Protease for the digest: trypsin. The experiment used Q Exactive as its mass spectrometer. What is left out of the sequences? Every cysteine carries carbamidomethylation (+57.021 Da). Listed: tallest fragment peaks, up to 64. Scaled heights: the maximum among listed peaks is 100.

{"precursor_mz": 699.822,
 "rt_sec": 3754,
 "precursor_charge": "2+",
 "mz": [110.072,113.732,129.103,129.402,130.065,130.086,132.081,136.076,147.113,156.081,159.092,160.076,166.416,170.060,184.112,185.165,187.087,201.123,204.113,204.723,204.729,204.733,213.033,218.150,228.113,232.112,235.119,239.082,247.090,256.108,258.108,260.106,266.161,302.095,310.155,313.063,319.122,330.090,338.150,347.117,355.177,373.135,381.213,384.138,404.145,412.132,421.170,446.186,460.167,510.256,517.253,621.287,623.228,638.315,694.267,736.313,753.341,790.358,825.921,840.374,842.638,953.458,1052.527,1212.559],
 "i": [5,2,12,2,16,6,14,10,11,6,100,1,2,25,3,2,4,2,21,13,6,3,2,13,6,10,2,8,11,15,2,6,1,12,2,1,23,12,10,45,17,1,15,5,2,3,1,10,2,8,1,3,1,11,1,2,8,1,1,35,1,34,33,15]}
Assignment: WCVLSDQEYAK
P(correct): 99%
Also possible: none close
Modifications: only the fixed ones | Monoisotopic mass: 1397.6286 Da | Share of listed intensity explained: 63% | Cleavages seen: 10 of 10 | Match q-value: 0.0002 | Observed mass: 1397.629 Da | Order not fixed by the main ion series: none
Labelled peaks:
y1-H2O 129.103
y1-NH3 130.086
immonium Y 136.076
y1 147.113
immonium W 159.092
y2-NH3 201.123
y2 218.150
int. CV-CO 232.112
int. QE 258.108
int. CV 260.106
a2 319.122
b2 347.117
int. DQE 373.135
y3 381.213
int. QEY 421.170
b3 446.186
int. SDQE 460.167
y4 510.256
y5-NH3 621.287
y5 638.315
y6-NH3 736.313
y6 753.341
y7 840.374
y8 953.458
y9 1052.527
y10 1212.559